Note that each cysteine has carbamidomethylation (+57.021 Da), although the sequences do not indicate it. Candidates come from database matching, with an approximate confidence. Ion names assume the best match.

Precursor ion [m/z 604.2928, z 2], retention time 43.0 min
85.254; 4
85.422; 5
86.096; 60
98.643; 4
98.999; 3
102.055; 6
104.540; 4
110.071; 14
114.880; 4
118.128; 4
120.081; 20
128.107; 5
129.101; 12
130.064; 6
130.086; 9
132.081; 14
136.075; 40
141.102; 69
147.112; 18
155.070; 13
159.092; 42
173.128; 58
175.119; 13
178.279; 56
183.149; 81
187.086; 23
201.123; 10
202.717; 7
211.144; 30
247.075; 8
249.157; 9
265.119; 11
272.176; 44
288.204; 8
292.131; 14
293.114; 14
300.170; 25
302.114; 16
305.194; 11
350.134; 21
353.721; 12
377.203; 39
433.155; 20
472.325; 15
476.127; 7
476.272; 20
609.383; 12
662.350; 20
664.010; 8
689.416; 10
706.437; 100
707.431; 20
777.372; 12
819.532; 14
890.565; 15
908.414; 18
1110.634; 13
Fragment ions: 147.112 [y1 +K], 377.203 [y3 +TE], 476.272 [y4 +V], 662.350 [y5 +W], 777.372 [y6 +D], 908.414 [y7 +M], 300.170 [b2 +LW], 129.101 [y1-H2O], 130.086 [y1-NH3], 272.176 [a2], 433.155 [int. WMD], 86.096 [immonium L/I], 102.055 [immonium E], 159.092 [immonium W]
Proposed sequence: LWMDWVTEK
Conf.: 0.99
Alternatives: none close
Mods: none; Elemental formula: C57H82N12O15S; Mass error: -2.7 ppm; Matched intensity: 29%; Bonds covered: 6 of 8; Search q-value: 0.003; Measured neutral mass: 1206.571 Da; Termini: one end was not made by the enzyme

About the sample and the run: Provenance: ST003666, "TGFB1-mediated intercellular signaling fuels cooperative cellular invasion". The sample was obtained from Homo sapiens. Conditioned media from leader and follower cultures; label-free LC-MS/MS proteomics on Orbitrap Fusion Lumos, searched against human UniProtKB/Swiss-Prot. Sample conditions: material: conditioned medium; strain: follower subpopulation. Digestion protease: trypsin. The instrument in this experiment was Thermo Orbitrap Fusion Lumos Tribrid; ions were fragmented by HCD.